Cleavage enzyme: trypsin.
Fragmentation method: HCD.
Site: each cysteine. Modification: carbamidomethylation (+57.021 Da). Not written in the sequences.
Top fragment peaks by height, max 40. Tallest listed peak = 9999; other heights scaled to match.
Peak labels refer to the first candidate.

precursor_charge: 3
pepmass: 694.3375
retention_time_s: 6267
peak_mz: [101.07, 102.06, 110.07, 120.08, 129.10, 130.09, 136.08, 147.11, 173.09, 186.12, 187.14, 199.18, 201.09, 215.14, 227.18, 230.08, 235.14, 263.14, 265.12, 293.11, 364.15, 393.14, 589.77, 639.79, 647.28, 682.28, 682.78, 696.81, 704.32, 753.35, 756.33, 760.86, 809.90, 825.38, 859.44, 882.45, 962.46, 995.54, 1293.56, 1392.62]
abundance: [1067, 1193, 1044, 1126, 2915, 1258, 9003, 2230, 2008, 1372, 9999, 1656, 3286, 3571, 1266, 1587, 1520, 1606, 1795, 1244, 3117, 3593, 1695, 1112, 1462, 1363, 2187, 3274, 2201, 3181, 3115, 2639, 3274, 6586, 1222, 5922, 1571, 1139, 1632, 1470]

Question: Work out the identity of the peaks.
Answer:
147.11 y(1)
962.46 y(9)
589.77 y(11)^2+
1293.56 y(12)
647.28 y(12)^2+
1392.62 y(13)
696.81 y(13)^2+
753.35 y(14)^2+
809.90 y(15)^2+
859.44 y(16)^2+
201.09 b(2)
364.15 b(3)
129.10 y(1)-H2O
130.09 y(1)-NH3
173.09 a(2)
102.06 immonium E
136.08 immonium Y

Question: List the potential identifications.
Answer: AEYVLIVDSEGEDEAASRK, confident, 99%

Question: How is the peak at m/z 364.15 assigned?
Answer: It is b(3) at m/z 364.15: the first 3 residues (AEY), charge 1+.

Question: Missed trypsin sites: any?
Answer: Missed cleavages: 1; C-terminal to R18.